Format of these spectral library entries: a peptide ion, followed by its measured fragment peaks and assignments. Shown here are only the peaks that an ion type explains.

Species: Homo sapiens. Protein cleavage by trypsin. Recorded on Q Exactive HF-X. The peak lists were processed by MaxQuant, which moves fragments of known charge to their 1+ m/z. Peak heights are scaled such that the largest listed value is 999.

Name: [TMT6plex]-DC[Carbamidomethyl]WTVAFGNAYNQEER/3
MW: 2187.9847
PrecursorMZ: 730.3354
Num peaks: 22
120.081 430 imm F
136.076 161 imm Y
158.093 54 y1-NH3
159.092 184 imm W
175.119 196 y1
230.171 999 intact tag
243.109 52 int(GNA)
304.163 87 y2
345.198 47 b1
505.229 96 b2
663.314 57 a3
675.308 81 y5
691.310 92 b3
774.346 225 b4-H2O
792.357 225 b4
838.371 109 y6
873.415 63 b5-H2O
891.426 113 b5
909.408 49 y7
962.463 101 b6
1080.473 96 y9
1227.541 53 y10
Reliability: very strong

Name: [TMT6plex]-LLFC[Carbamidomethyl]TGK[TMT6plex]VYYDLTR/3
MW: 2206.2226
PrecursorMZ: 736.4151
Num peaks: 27
112.087 45 imm R-NH3
120.081 126 imm F
133.043 45 imm C(cam)
136.076 182 imm Y
158.093 77 y1-NH3
175.119 400 y1
230.171 999 intact tag
259.141 78 y2-NH3
276.167 44 y2
315.260 207 a1
343.255 369 b1
389.251 393 y3
428.344 35 a2
456.339 217 b2
603.408 96 b3
763.439 32 b4
830.405 57 y6
929.476 45 y7
1250.773 40 a7
1278.768 172 b7
1343.754 40 y9
1349.842 43 a8
1377.837 107 b8
1540.901 68 b9
1604.834 59 y11
1751.901 96 y12
1818.991 258 b11
Reliability: very strong

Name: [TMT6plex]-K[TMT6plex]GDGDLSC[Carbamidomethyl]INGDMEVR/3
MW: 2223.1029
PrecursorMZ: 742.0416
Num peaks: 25
102.055 93 imm E
112.087 55 imm R-NH3
133.043 79 imm C(cam)
158.093 101 y1-NH3
175.120 525 y1
230.171 999 intact tag
257.162 77 y2-NH3
274.189 363 y2
534.272 290 y4
587.431 53 b1
706.321 81 y6
759.479 408 b3
820.365 158 y7
931.528 980 b5
933.450 72 y8
1044.612 132 b6
1103.650 71 a7
1113.634 57 b7-H2O
1131.645 144 b7
1263.681 222 a8
1273.663 60 b8-H2O
1291.676 196 b8
1465.642 71 y13
1690.853 138 b12
2224.113 657 p
Reliability: very strong

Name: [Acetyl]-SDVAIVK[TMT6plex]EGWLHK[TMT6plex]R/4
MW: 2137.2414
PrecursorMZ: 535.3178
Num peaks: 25
102.055 109 a1
110.072 258 imm H
159.092 121 imm W
175.119 384 y1
227.067 531 b2-H2O
230.171 666 intact tag
245.078 100 b2
286.141 67 int(DVA)
316.151 327 a3
344.146 612 b3
415.184 211 b4
515.352 74 y2-NH3
570.419 48 int(IVK[TMT6plex])
586.379 60 int(VK[TMT6plex]E)
641.457 63 int(AIVK[TMT6plex])
643.400 91 int(VK[TMT6plex]EG)
652.412 112 y3-NH3
669.438 109 y3
782.522 66 y4
1025.623 593 y6
1154.667 264 y7
1494.905 53 y8-NH3
1593.974 80 y9-NH3
1610.994 999 y9
2009.213 94 y13
Reliability: very strong